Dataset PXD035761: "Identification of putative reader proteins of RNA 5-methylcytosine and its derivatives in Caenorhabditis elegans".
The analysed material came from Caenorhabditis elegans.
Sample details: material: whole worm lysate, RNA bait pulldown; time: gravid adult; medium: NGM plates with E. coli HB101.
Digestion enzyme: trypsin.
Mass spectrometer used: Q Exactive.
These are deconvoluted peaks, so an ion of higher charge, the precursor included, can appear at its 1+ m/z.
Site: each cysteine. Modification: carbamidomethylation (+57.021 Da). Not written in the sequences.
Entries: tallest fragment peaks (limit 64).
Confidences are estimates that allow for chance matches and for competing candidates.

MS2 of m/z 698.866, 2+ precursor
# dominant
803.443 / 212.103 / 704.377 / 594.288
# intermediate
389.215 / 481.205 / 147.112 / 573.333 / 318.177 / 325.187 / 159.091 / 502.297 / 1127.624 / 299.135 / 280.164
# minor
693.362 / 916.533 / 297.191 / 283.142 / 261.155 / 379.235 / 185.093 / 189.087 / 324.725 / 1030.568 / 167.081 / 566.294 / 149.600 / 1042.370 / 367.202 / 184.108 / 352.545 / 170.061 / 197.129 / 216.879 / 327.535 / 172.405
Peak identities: y1 +K at 147.112, y2 +N at 261.155, y3 +G at 318.177, y4 +A at 389.215, y5 +L at 502.297, y6 +A at 573.333, y7 +M at 704.377, y8 +V at 803.443, y9 +I at 916.533, y10 +N at 1030.568, y11 +P at 1127.624, b5 at 481.205, b6 +I at 594.288, b7 +V at 693.362, a6 at 566.294, internal SP-H2O at 167.081, internal PN-CO at 184.108, internal SP at 185.093, internal PN at 212.103, internal SPN at 299.135, internal PNI at 325.187
Best hit: [Gln->pyro-Glu]-QASPNIVMALAGNK
Estimated confidence: 0.99
Other candidates: -
Modifications: cyclisation to pyroglutamate on the N-terminus; Formula: C60H101N17O19S; Bond coverage: 11 of 13; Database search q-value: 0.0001; Measured neutral mass: 1395.717 Da